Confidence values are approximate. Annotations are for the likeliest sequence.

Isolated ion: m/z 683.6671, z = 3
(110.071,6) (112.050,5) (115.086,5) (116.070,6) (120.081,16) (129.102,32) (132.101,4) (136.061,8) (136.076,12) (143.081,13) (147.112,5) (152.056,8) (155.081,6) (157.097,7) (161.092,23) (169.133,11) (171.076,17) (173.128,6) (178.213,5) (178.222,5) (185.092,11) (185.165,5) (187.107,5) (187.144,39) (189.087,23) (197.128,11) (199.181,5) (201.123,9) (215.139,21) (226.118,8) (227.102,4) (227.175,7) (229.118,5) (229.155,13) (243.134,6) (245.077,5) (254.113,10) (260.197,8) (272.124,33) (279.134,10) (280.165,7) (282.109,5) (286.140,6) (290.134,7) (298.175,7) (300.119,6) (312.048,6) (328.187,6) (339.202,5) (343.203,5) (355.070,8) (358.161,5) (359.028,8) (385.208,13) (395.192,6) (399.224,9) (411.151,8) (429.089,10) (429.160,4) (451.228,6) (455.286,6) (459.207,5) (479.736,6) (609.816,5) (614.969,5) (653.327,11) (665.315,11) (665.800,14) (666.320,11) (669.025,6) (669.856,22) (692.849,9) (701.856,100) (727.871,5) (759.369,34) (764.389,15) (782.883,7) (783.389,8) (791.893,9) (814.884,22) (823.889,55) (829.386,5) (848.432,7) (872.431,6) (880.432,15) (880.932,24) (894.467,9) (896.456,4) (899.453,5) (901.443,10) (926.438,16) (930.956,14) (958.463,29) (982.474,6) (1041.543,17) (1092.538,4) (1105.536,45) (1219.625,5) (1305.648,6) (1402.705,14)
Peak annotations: 147.112 (y1+ +K), 260.197 (y2+ +L), 665.315 (y5+ +EEM(ox)), 764.389 (y6+ +V), 901.443 (y7+ +H), 451.228 (y7++), 958.463 (y8+ +G), 479.736 (y8++), 1105.536 (y9+ +F), 609.816 (y10++ +I), 1305.648 (y11+ +S), 653.327 (y11++), 1402.705 (y12+ +P), 701.856 (y12++), 759.369 (y13++ +D), 823.889 (y14++ +E), 880.432 (y15++ +I), 930.956 (y16++ +T), 189.087 (b2+ +TS), 290.134 (b3+ +T), 129.102 (y1-H2O+), 894.467 (y8-CH4SO+), 669.856 (y12-CH4SO++), 791.893 (y14-CH4SO++), 814.884 (y14-H2O++), 848.432 (y15-CH4SO++), 171.076 (b2-H2O+), 272.124 (b3-H2O+), 385.208 (b4-H2O+), 926.438 (b9-H2O+), 161.092 (a2+), 157.097 (int(PS-CO)), 173.128 (int(SI-CO)), 185.092 (int(PS)), 187.144 (int(TI-CO)), 197.128 (int(TI-H2O)), 201.123 (int(SI)), 215.139 (int(TI)), 229.118 (int(VE)), 243.134 (int(IE)), 245.077 (int(ED)), 280.165 (int(PSI-H2O)), 282.109 (int(DPS-H2O)), 298.175 (int(PSI)), 300.119 (int(DPS)), 358.161 (int(IED)), 429.160 (int(EDPS)), 459.207 (int(TIED)), 110.071 (Imm-H), 120.081 (Imm-F), 880.932 (y15++ M+1)
Candidates, best first:
* TSTIEDPSIFGHVEEM(ox)LK (0.99)
Modified residues: oxidation on M16
Precursor error: +1.1 ppm
Share of listed intensity explained: 70%
Bond coverage: 14 of 17
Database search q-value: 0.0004
From protein: Acyl-CoA synthetase short-chain family member 3, mitochondrial (ACSS3, Q9H6R3)
Position in protein: 667-684
Organism: Homo sapiens
Neutral mass: 2047.979 Da

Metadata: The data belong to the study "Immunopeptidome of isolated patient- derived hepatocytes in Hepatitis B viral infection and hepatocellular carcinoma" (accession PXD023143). In terms of species, the sample is from Homo sapiens. Recorded for this sample: extract: HLA-I bound peptides (immunoprecipitation). The spectra come from peptides that were not subjected to protease digestion. Instrument = Orbitrap Fusion Lumos; fragmentation = HCD.